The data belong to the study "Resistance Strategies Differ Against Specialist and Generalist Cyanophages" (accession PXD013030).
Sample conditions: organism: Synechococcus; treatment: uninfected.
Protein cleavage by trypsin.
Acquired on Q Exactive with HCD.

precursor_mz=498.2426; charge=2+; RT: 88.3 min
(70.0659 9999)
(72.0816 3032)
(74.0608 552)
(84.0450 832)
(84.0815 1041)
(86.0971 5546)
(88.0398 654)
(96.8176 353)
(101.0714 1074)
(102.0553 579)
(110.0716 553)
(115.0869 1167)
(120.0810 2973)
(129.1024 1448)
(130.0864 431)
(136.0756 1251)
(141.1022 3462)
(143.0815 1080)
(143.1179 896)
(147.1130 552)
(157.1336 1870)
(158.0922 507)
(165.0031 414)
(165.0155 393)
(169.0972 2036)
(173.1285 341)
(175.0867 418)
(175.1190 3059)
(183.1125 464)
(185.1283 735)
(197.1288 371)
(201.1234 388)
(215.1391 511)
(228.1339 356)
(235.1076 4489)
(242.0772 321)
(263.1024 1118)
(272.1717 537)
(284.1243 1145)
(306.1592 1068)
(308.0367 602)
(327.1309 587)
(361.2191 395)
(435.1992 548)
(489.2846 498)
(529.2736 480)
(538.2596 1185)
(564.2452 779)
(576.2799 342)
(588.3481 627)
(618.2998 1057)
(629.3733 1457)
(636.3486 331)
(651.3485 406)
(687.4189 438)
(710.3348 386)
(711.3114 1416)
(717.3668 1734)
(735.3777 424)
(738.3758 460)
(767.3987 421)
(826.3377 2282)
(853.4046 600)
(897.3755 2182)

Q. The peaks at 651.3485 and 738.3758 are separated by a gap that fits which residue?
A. For a gap of 87.0273, the match is serine (S), with residue mass 87.0320.

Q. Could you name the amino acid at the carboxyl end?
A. R, that is, arginine.

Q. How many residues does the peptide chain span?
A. Its length is 9 residues.

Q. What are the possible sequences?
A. AADSITFDR (secure)

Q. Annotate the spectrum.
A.
74.0608,Imm-T
86.0971,Imm-L/I
88.0398,Imm-D
115.0869,a2
120.0810,Imm-F
143.0815,b2
158.0922,y1-NH3
175.1190,y1
327.1309,b4-H2O
538.2596,y4
651.3485,y5
738.3758,y6
853.4046,y7